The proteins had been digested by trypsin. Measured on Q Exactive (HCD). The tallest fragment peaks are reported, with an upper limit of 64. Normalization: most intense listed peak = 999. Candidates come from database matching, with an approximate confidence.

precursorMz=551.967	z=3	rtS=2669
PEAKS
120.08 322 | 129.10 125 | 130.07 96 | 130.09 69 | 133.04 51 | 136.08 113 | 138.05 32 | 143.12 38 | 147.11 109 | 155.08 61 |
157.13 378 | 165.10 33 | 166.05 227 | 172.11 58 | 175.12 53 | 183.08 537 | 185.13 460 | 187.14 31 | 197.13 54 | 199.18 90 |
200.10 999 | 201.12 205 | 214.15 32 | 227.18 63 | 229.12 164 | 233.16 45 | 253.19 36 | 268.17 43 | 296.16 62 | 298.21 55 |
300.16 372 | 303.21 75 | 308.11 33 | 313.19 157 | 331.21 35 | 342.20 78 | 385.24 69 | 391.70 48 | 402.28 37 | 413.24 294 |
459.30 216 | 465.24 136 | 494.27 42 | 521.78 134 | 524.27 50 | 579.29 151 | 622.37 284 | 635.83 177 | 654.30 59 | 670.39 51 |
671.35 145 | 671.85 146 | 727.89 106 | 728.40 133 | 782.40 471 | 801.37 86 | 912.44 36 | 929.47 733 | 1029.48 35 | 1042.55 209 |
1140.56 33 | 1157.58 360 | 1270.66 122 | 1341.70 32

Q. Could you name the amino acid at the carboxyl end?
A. Lysine, i.e. K.

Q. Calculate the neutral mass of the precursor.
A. Multiplying (m/z − 1.00728) by 3 gives a neutral mass of 1652.879 Da.

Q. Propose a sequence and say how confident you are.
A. AQLALDIFC[Carbamidomethyl]YGVRK
Estimated probability: 0.99

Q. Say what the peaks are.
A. 120.08: imm. F, 129.10: y(1)-H2O, 130.09: y(1)-NH3, 133.04: imm. C(cam), 136.08: imm. Y, 147.11: y(1), 157.13: int LA-CO, 172.11: a(2), 183.08: b(2)-NH3, 185.13: int LA, 200.10: b(2), 201.12: int LD-CO, 229.12: int LD, 296.16: b(3)-NH3, 298.21: int LAL, 300.16: int ALD, 303.21: y(2), 308.11: int FC[Carbamidomethyl], 313.19: b(3), 342.20: int LDI, 391.70: y(6)^2, 402.28: y(3), 413.24: int LALD, 459.30: y(4), 465.24: y(7)^2, 521.78: y(8)^2, 579.29: y(9)^2, 622.37: y(5), 635.83: y(10)^2, 671.35: y(11)^2, 671.85: y(11)^2 iso1, 727.89: y(12)^2, 728.40: y(12)^2 iso1, 782.40: y(6), 912.44: y(7)-NH3, 929.47: y(7), 1042.55: y(8), 1140.56: y(9)-NH3, 1157.58: y(9), 1270.66: y(10), 1341.70: y(11)

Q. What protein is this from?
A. Acetate kinase (ackA, O52594, Acetivibrio thermocellus), residues 298 to 311.

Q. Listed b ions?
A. b2 and b3.

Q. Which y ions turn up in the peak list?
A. y1, y2, y3, y4, y5, y6, y7, y8, y9, y10, y11 and y12.

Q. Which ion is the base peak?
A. Peak m/z 200.10 -> b(2): the first 2 residues (AQ), charge 1+.